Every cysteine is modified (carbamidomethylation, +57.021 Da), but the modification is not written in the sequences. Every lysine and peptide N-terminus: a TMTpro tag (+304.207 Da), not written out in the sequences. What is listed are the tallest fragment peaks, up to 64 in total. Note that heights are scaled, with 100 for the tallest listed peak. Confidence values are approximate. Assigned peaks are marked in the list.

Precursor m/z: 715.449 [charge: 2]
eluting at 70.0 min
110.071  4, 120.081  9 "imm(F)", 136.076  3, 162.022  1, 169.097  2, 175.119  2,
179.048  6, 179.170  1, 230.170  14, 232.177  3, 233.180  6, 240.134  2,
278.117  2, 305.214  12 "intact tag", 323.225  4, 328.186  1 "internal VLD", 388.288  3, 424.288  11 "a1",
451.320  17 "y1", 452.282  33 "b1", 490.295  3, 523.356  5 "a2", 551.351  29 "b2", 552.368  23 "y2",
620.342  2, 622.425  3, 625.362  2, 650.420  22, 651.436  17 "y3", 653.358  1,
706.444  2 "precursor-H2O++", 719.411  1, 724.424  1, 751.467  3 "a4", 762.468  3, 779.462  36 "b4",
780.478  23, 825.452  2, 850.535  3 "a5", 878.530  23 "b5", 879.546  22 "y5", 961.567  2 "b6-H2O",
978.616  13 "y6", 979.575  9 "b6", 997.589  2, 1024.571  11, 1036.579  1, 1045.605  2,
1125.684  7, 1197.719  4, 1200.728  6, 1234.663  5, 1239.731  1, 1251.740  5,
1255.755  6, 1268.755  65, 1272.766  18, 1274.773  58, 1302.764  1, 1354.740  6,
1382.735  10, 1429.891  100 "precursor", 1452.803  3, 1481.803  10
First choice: FVLDVTK 95%
Formula: C55[13C]14H114N10[15N]4O17
Theoretical neutral mass: 1428.8837 Da
Explained intensity: 52%
Protein's organism: Rattus norvegicus
Cleavage: one end was not made by the enzyme

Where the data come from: Species of origin: Rattus norvegicus. Protease used: trypsin. Run on Q Exactive HF.